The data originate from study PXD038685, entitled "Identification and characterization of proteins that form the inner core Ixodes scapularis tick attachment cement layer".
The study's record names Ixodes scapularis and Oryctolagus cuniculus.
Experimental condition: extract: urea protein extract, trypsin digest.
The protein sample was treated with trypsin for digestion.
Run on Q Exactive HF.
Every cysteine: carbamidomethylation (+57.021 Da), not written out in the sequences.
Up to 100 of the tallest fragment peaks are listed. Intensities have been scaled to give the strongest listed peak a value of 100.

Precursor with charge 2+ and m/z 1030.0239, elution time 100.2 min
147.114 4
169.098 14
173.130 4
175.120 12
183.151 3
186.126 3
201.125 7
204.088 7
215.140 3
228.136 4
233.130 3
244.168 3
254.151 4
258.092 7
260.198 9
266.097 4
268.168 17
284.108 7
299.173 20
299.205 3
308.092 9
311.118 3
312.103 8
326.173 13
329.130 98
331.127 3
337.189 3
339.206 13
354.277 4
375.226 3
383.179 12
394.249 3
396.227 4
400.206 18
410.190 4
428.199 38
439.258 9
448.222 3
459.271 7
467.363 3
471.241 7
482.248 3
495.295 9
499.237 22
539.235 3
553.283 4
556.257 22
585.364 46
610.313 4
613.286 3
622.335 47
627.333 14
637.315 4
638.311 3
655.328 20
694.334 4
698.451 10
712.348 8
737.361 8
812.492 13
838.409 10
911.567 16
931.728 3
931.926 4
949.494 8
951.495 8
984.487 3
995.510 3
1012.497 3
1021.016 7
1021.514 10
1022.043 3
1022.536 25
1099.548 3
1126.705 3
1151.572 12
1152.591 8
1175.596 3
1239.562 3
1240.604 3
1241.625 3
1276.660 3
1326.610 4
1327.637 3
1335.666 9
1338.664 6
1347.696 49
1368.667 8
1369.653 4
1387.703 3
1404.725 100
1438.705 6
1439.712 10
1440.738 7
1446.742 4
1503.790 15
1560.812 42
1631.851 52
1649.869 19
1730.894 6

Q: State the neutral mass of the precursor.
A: 2058.033 Da, calculated as (m/z − 1.00728) × 2.

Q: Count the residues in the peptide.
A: It has 20 residues.

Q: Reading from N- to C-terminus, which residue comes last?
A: Arginine, symbol R.

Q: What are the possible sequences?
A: CPAVAGVGPVEALTDYANVR
Conf.: almost certain

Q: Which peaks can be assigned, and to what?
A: 175.12 y1+ | 459.27 y4+ | 622.34 y5+ | 737.36 y6+ | 838.41 y7+ | 951.50 y8+ | 1022.54 y9+ | 1151.57 y10+ | 1347.70 y12+ | 1404.73 y13+ | 1503.79 y14+ | 1560.81 y15+ | 1631.85 y16+ | 258.09 b2+ | 329.13 b3+ | 428.20 b4+ | 499.24 b5+ | 556.26 b6+ | 655.33 b7+ | 712.35 b8+ | 1387.70 y13-NH3+ | 311.12 b3-H2O+ | 410.19 b4-H2O+ | 637.32 b7-H2O+ | 694.33 b8-H2O+ | 400.21 a4+ | 471.24 a5+ | 627.33 a7+ | 1021.02 precursor-H2O++ | 1021.51 precursor-NH3++ | 169.10 internal-PA | 215.14 internal-LT | 228.14 internal-VAG | 254.15 internal-VGP | 268.17 internal-PAV | 299.17 internal-AVAG | 326.17 internal-PVE | 339.21 internal-PAVA | 396.23 internal-PAVAG | 448.22 internal-YANV | 495.30 internal-PAVAGV

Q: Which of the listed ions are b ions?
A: b2, b3, b4, b5, b6, b7 and b8.

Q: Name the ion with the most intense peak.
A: Peak m/z 1404.725 -> y13+: the last 13 residues (GPVEALTDYANVR), charge 1+.